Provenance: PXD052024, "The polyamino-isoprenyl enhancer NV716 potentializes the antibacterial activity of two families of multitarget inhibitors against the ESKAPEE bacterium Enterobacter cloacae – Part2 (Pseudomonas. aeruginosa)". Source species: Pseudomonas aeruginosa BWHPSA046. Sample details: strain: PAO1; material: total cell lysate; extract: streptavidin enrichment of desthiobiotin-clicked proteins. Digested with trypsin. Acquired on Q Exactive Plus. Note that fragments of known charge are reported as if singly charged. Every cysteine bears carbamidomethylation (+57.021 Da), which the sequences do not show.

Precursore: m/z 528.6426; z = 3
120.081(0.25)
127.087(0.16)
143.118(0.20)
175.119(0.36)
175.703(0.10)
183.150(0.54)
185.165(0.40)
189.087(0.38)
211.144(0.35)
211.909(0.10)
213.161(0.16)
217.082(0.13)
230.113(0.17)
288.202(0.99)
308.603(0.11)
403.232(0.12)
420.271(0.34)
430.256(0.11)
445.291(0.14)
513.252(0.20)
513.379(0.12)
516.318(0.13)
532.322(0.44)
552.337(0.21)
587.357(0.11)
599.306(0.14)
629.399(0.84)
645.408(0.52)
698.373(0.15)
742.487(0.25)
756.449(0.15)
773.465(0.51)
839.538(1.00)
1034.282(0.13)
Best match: VIAEGEVLQLSK(carb)VR [0.90]
Modified residues: carbamylation on K12 | Elemental formula: C69H122N20O22 | Theoretical neutral mass: 1582.9043 Da | Error: +1.1 ppm | Share of listed intensity explained: 28% | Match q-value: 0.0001 | Measured neutral mass: 1582.906 Da | Residues the ladder does not order: V1-I2, A3-E6, K12-V13
Assignments:
175.12: y1
185.17: a2
213.16: b2
445.29: y3
532.32: y4
599.31: b6
645.41: y5
698.37: b7
773.47: y6